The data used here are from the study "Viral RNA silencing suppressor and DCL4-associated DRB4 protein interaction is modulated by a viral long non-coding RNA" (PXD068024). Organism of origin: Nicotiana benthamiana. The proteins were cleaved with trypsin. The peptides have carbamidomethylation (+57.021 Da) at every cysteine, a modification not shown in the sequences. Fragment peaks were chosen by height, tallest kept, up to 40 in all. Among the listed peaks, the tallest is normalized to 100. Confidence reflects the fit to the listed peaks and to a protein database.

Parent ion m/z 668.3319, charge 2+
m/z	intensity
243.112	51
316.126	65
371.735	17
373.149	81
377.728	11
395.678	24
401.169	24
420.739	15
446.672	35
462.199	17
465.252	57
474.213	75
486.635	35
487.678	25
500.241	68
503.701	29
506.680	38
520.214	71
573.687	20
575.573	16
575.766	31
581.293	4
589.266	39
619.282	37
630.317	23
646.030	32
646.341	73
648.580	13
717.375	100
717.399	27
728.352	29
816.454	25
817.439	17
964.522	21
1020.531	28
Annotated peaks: 646.341 = y6 | 717.375 = y7 +A | 816.454 = y8 +V | 1020.531 = y10 +GF | 316.126 = b3 +[Gln->pyro-Glu]-QFG | 373.149 = b4 +G | 520.214 = b5 +F | 619.282 = b6 +V
Sequence: [Gln->pyro-Glu]-QFGGFVADVDVAK
Match probability: 90%
Error: -1.1 ppm
Matched intensity: 38%
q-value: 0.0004
Observed mass: 1334.649 Da